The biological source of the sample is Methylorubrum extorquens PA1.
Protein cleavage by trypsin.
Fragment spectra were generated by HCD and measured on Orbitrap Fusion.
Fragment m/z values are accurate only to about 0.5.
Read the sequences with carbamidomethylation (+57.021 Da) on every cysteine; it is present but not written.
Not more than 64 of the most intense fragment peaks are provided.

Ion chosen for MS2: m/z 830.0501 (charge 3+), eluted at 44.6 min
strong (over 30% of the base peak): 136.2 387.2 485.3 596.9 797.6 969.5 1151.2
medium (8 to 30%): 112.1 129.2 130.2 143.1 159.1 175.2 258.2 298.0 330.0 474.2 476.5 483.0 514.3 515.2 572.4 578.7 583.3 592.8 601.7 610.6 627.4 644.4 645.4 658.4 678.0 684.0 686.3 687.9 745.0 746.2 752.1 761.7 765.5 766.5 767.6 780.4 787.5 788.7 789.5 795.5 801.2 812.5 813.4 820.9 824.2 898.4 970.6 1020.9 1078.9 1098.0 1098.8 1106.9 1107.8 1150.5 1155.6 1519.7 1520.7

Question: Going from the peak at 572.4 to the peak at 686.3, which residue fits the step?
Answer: Taking the difference yields 113.9, in agreement with asparagine (N), residue mass 114.0.

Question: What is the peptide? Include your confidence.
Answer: {"STSGDDVTRDWLGEPGENGKPDR": "confident, 99%"}

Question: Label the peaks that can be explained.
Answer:
485.3 y9(2+)
969.5 y9
387.2 y3
1519.7 b14
658.4 b12-18(2+)
175.2 y1
1155.6 y11
1106.9 y20(2+)
1020.9 y18(2+)
970.6 y9 iso1
801.2 y22(3+)
767.6 y21(3+)
1150.5 y21(2+)
1520.7 b14 iso1
824.2 prec-18(3+)
686.3 y6
1098.0 y20-18(2+)
258.2 b3-18 or y4(2+)
159.1 immonium W
515.2 y4
578.7 y11(2+)
1078.9 y19(2+)
572.4 y5

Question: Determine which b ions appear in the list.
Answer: b14.